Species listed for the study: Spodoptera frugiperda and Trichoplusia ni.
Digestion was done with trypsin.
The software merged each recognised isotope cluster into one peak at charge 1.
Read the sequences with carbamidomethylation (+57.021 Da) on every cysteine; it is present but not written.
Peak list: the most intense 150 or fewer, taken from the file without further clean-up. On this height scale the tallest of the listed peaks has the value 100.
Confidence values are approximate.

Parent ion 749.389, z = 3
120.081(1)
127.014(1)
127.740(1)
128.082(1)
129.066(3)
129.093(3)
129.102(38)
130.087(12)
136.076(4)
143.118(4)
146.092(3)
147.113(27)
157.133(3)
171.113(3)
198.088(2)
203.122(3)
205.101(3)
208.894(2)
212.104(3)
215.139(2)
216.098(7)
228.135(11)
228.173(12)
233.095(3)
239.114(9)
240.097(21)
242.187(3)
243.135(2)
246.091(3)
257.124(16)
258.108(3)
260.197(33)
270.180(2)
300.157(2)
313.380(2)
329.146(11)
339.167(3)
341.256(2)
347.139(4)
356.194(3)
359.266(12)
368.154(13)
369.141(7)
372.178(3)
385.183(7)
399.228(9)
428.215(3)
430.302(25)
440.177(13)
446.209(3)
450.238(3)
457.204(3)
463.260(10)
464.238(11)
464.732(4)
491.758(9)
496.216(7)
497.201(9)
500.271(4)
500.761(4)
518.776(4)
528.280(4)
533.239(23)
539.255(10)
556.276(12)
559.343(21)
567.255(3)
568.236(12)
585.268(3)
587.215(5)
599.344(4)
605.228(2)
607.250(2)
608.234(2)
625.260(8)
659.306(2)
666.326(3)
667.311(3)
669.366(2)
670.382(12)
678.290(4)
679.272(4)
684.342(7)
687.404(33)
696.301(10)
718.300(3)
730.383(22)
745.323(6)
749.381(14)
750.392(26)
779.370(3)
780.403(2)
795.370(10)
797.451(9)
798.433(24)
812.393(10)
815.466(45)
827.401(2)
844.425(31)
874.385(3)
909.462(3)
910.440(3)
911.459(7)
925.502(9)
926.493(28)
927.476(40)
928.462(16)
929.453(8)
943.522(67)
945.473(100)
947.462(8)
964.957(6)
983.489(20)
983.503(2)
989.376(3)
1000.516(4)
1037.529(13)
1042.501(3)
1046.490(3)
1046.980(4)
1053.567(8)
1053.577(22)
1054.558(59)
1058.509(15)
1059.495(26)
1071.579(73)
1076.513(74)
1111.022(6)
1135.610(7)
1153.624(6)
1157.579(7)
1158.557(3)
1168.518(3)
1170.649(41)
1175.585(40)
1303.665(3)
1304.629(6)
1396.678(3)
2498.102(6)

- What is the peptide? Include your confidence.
  VKIEEMNTMVQQQQEAVIK
Posterior probability: 99%

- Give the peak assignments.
  b8 945.473, b9 1076.513, y9 1071.579, y8 943.522, y9-NH3 1054.558, y7 815.466, y10 1170.649, b10 1175.585, y1-H2O 129.102, y6 687.404, y2 260.197, b7 844.425, y8-NH3 926.493, y1 147.113, b9-NH3 1059.495, y4 430.302, y7-NH3 798.433, b6 730.383, internal QE-H2O 240.097, y5 559.343, internal QQ 257.124, b9-H2O 1058.509, y6-NH3 670.382, b2 228.173, y1-NH3 130.087, y3 359.266, internal VQ 228.135, internal QEA 329.146, b8-H2O^2 464.238, y8-H2O^2 463.260, y7-H2O 797.451, y7-H2O^2 399.228, y9-H2O 1053.567, b10-H2O 1157.579, internal QQQ 385.183, internal NT 216.098, y10-NH3 1153.624, internal KIEE 500.271, internal AV-CO 143.118, b8-NH3^2 464.732, b5 599.344, internal MNT 347.139, internal QE 258.108, internal QEAV 428.215, internal AV 171.113, internal VQQ 356.194, internal QQEA 457.204, internal IEE 372.178, internal TM 233.095, internal NTMV 446.209, b10-NH3 1158.557, internal MN 246.091, y2-H2O 242.187, internal TM-CO 205.101, b7-NH3 827.401, b3 341.256, internal EAV 300.157, internal NT-H2O 198.088, internal IE 243.135, internal IE-CO 215.139

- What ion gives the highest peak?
  Assignment for m/z 945.473: b8, i.e. the first 8 residues (VKIEEMNT), charge 1+.

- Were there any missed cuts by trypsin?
  missed=1; after K2.